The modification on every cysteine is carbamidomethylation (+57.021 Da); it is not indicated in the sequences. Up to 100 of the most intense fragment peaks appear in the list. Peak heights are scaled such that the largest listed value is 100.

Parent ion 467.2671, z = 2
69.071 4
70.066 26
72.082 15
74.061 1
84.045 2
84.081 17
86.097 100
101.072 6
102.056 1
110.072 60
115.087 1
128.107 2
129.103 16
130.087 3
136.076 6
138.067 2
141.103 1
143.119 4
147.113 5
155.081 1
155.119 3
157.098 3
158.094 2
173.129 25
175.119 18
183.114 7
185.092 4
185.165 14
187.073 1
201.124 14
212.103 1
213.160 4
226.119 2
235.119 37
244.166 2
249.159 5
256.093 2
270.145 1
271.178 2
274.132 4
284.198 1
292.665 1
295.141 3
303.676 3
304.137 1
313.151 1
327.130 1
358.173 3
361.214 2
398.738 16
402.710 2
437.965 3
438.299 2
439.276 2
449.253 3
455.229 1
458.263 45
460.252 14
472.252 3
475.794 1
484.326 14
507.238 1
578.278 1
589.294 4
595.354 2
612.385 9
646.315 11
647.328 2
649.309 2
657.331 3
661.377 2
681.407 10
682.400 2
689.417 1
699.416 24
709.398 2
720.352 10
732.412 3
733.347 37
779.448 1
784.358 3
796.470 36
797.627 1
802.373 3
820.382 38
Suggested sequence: HPSQPVIR (99%)
Modifications: none; Monoisotopic mass: 932.5192 Da; Precursor mass error: +0.5 ppm; Backbone bonds with an ion: 6 of 7; Observed mass: 932.520 Da; Residues whose order the peaks leave open: V6-I7
Peak labels: 86.097 [imm(L/I)]; 110.072 [imm(H)]; 458.263 [parent-H2O^2]; 235.119 [b2]; 796.470 [y7]; 70.066 [imm(P)]; 699.416 [y6]; 175.119 [y1]; 398.738 [y7^2]; 72.082 [imm(V)]; 185.165 [internal VI-CO]; 484.326 [y4]; 681.407 [y6-H2O]; 612.385 [y5]; 101.072 [imm(Q)]; 274.132 [b5^2]; 185.092 [internal PS]; 213.160 [internal VI]; 157.098 [internal PS-CO]; 295.141 [internal PSQ-H2O]; 158.094 [y1-NH3]; 84.045 [imm(Q-NH3)]; 595.354 [y5-NH3]; 271.178 [y2-NH3]; 226.119 [internal QP]; 779.448 [y7-NH3]; 313.151 [internal PSQ]
Further peaks fit a co-eluting peptide: ISSGEGVER/2 at m/z 467.24, with 201.124 [b2]; 460.252 [y4]; 589.294 [y5]; 646.315 [y6]; 733.347 [y7]; 820.382 [y8]

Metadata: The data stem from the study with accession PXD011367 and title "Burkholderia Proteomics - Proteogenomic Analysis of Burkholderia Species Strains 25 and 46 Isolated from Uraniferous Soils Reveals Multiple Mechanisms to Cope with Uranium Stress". Sample origin: Burkholderia sp. H5.7(2011). Sample details: strain: SRS-46; genome: SAMN08567954; material: cells; treatment: untreated (no uranium); dose: 0 µM uranium; time: 1 day; medium: 4 M medium with 0.04% yeast extract. Digestion of the proteins employed trypsin. Instrument for these spectra: Q Exactive.